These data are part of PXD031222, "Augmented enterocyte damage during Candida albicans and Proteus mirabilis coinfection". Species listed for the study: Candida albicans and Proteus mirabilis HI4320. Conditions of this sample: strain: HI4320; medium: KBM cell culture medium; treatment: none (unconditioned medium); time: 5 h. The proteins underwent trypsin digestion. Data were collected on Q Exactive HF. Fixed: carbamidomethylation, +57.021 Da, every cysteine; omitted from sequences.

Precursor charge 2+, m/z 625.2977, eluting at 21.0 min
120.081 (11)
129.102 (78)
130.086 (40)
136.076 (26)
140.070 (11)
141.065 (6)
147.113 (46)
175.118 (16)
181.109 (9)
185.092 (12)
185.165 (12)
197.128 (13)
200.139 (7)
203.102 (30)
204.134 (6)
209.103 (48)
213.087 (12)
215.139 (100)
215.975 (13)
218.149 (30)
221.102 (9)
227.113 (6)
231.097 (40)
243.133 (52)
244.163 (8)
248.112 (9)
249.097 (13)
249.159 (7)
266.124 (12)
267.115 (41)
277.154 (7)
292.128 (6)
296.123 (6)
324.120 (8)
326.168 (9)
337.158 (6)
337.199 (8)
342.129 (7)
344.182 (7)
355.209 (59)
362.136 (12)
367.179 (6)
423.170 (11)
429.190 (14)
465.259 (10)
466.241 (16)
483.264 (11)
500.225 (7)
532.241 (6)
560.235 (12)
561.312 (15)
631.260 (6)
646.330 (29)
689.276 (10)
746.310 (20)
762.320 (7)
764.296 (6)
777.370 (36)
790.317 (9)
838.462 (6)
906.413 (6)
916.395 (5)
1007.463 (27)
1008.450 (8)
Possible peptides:
* LETEMYQHAK, confident
PTMs: none; Error: -0.0 ppm; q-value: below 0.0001; Precursor neutral mass: 1248.581 Da; Order not fixed by the main ion series: L1-E2
Fragment ions: 129.102 (y(1)-H2O+); 130.086 (y(1)-NH3+); 136.076 (immonium Y); 147.113 (y(1)+); 181.109 (HA-CO internal); 200.139 (y(2)-H2O+); 203.102 (ET-CO internal); 209.103 (HA internal); 213.087 (ET-H2O internal); 215.139 (a(2)+); 218.149 (y(2)+); 231.097 (ET internal); 243.133 (b(2)+); 266.124 (QH internal); 292.128 (YQ internal); 326.168 (b(3)-H2O+); 337.199 (y(3)-H2O+); 344.182 (b(3)+); 355.209 (y(3)+); 362.136 (TEM internal); 423.170 (MYQ internal); 429.190 (YQH internal); 465.259 (y(4)-H2O+); 466.241 (y(4)-NH3+); 483.264 (y(4)+); 500.225 (YQHA internal); 646.330 (y(5)+); 777.370 (y(6)+); 906.413 (y(7)+); 1007.463 (y(8)+)